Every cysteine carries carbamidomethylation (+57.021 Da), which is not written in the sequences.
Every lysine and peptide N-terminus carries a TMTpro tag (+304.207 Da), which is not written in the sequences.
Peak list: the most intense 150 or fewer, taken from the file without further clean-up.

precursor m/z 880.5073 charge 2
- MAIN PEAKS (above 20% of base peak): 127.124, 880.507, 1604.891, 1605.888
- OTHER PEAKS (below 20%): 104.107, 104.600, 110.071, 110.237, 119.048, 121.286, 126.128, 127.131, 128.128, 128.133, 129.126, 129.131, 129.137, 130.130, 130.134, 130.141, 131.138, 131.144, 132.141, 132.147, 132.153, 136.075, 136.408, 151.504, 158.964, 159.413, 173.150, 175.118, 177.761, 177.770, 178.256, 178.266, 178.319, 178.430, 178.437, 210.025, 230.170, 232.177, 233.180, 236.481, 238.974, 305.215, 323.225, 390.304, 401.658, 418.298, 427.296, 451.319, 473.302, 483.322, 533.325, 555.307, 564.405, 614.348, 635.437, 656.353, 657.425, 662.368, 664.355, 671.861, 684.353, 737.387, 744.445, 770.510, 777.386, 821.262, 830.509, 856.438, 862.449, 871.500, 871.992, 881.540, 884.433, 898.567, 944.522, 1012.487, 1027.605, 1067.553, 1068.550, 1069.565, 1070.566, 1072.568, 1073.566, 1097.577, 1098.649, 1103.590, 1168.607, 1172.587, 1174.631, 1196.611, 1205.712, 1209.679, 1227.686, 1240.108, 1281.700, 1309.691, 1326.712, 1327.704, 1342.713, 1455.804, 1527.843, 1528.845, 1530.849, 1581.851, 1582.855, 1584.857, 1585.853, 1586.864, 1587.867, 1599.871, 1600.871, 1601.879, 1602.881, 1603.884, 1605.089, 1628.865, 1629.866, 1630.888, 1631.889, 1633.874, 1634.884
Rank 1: no confident match
Observed mass: 1759.000 Da

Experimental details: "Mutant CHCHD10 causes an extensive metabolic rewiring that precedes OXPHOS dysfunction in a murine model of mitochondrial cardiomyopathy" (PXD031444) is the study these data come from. Source organism: Mus musculus. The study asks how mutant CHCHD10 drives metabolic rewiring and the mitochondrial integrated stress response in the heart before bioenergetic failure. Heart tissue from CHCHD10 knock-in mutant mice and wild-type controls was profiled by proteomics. Sample details: material: heart. enzyme=trypsin. Fragment spectra were generated by HCD and measured on Orbitrap Fusion Lumos.